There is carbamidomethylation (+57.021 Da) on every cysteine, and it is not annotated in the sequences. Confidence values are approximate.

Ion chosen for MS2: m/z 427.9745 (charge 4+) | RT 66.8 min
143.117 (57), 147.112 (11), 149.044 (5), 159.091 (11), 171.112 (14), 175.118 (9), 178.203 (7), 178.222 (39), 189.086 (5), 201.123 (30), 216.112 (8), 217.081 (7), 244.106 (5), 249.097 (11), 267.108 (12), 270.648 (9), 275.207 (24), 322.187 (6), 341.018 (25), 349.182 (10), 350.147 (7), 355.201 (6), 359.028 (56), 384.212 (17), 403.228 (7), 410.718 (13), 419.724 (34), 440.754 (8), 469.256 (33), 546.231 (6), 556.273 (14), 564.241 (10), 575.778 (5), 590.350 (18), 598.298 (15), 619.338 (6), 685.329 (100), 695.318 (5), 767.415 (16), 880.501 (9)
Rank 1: DLGWDK[GG]IGGLHEVR (prob. 90%)
Modifications: a diglycine remnant of ubiquitin on K6
Elemental formula: C75H117N23O23
Mass error: -0.2 ppm
Cleavages seen: 6 of 13
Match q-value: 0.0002
Protein's organism: Homo sapiens
Observed mass: 1707.869 Da
Matched peaks:
143.117 57 unassigned
147.112 11 unassigned
149.044 5 unassigned
159.091 11 imm(W)
171.112 14 unassigned
175.118 9 y(1)
178.203 7 unassigned
178.222 39 unassigned
189.086 5 unassigned
201.123 30 a(2)
216.112 8 unassigned
217.081 7 unassigned
244.106 5 unassigned
249.097 11 unassigned
267.108 12 unassigned
270.648 9 y(4)(2+)
275.207 24 unassigned
322.187 6 unassigned
341.018 25 unassigned
349.182 10 unassigned
350.147 7 unassigned
355.201 6 unassigned
359.028 56 unassigned
384.212 17 y(7)(2+)
403.228 7 y(3)
410.718 13 unassigned
419.724 34 unassigned
440.754 8 y(8)(2+)
469.256 33 unassigned
546.231 6 unassigned
556.273 14 unassigned
564.241 10 unassigned
575.778 5 unassigned
590.350 18 unassigned
598.298 15 unassigned
619.338 6 y(10)(2+)
685.329 100 unassigned
695.318 5 unassigned
767.415 16 y(7)
880.501 9 y(8)

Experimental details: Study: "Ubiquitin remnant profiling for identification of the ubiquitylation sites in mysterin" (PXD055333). Source organism: Homo sapiens. Sample details: strain: HEK293T; material: cells; genotype: mysterin RING finger mutant (H4014N) overexpression; extract: K-ε-GG ubiquitin remnant peptide enrichment. The peptides come from proteins digested with trypsin. Note that the data were acquired on Orbitrap Fusion Lumos with HCD fragmentation.